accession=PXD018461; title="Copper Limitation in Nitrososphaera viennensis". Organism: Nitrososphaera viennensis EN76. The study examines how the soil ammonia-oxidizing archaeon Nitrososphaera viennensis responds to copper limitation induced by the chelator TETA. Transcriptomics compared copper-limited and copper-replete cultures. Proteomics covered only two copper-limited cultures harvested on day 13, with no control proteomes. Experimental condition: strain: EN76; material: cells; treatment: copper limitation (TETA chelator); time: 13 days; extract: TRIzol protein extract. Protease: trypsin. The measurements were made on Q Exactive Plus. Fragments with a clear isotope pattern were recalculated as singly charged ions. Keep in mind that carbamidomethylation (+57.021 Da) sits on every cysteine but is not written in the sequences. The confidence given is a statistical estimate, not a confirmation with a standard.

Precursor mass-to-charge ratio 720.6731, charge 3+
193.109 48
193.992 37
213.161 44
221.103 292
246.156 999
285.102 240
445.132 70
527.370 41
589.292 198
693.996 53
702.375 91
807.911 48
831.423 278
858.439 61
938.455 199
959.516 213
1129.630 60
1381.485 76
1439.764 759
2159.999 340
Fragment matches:
m/z 213.161: internal IV
m/z 221.103: b2-CH4SO
m/z 246.156: y2
m/z 285.102: b2
m/z 445.132: b3
m/z 589.292: y5
m/z 702.375: y6
m/z 807.911: y15^2
m/z 831.423: y7
m/z 858.439: y16^2
m/z 938.455: y17^2
m/z 959.516: y8
m/z 1129.630: y10
m/z 2159.999: parent
Candidates:
#1 M(+15.99)HCTGLEGEGIKEIVEDAR (very high, 98%)
Chemical formula: C88H146N26O33S2; Theoretical neutral mass: 2158.9987 Da; Mass error: -0.6 ppm; Bond coverage: 9 of 18; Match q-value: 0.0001